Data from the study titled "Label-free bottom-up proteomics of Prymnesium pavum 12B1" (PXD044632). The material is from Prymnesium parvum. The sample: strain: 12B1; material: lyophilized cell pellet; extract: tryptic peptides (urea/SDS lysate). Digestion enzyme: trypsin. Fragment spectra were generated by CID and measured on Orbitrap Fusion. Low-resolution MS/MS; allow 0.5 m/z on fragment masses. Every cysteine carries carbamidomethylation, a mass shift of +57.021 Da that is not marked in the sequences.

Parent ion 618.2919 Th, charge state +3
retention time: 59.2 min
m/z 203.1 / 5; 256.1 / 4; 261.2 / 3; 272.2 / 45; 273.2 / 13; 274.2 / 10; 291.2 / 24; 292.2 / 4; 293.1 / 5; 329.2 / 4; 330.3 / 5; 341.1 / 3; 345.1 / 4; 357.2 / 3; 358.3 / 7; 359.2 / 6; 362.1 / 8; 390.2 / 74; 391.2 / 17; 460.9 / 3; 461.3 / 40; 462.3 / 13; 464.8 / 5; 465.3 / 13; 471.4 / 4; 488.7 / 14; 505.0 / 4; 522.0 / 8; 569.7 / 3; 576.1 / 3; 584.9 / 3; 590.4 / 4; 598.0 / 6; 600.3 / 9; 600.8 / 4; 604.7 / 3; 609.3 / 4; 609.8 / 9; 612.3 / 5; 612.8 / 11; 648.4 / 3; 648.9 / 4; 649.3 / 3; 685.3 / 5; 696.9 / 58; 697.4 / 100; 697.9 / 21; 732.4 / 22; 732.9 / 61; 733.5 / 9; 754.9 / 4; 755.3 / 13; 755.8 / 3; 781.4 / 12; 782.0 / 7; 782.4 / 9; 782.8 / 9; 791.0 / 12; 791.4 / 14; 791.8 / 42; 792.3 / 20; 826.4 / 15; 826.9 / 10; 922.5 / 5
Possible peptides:
1. TTAAPQQHWFGPSGDPR, 98%
PTMs: none
Formula: C82H117N25O25
Precursor mass error: -6.1 ppm
Share of listed intensity explained: 17%
Bond coverage: 4 of 16
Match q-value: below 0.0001
Protein: Aldehyde dehydrogenase domain-containing protein (AB1Y20_010125, A0AB34K401)
Protein's organism: Prymnesium parvum
Residues the ladder does not order: P5-F10, G11-D15, P16-R17
Explained peaks: 272.2 [y2] | 791.8 [b15 2+] | 826.4 [y15 2+] | 755.3 [y13 2+] | 781.4 [y14-H2O 2+] | 203.1 [b2] | 685.3 [y7] | 256.1 [b3-H2O] | 345.1 [b4]